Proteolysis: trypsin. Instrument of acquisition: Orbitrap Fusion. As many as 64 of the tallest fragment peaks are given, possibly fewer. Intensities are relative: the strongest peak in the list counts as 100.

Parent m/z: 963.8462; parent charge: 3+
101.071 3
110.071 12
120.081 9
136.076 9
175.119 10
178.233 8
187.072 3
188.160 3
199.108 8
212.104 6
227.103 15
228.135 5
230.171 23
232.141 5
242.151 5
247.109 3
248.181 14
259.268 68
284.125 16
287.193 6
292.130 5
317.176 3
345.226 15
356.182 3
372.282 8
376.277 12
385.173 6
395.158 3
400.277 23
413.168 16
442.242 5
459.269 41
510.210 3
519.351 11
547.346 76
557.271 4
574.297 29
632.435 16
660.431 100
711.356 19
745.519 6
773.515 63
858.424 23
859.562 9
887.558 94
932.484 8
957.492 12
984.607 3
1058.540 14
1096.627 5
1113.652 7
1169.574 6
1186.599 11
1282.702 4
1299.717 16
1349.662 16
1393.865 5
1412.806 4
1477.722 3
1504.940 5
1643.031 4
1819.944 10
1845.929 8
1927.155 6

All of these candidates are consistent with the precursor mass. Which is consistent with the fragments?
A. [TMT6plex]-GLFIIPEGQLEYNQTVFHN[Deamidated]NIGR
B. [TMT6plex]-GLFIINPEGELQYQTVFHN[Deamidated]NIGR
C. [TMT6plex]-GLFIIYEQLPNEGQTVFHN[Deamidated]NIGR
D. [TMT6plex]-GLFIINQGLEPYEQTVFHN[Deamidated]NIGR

B, [TMT6plex]-GLFIINPEGELQYQTVFHN[Deamidated]NIGR. Matched b and y ions per candidate: 16 for A, 23 for B, 16 for C and 17 for D.

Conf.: high, 98%
Identified fragments:
101.071	imm(Q)
110.071	imm(H)
120.081	imm(F)
136.076	imm(Y)
175.119	y1
187.072	int. EG
199.108	int. PE-CO
212.104	int. NP
227.103	int. PE
228.135	int. IN
230.171	cleaved tag
232.141	y2
242.151	int. LQ
284.125	int. PEG
287.193	b1
292.130	int. QY
345.226	y3
356.182	y6++
372.282	a2
400.277	b2
413.168	int. PEGE
442.242	y4-NH3
459.269	y4
519.351	a3
547.346	b3
557.271	y5-NH3
574.297	y5
632.435	a4
660.431	b4
711.356	y6
745.519	a5
773.515	b5
858.424	y7
859.562	a6
887.558	b6
957.492	y8
984.607	b7
1058.540	y9
1096.627	b8-NH3
1113.652	b8
1169.574	y10-NH3
1186.599	y10
1282.702	b10-NH3
1299.717	b10
1349.662	y11
1412.806	b11
1477.722	y12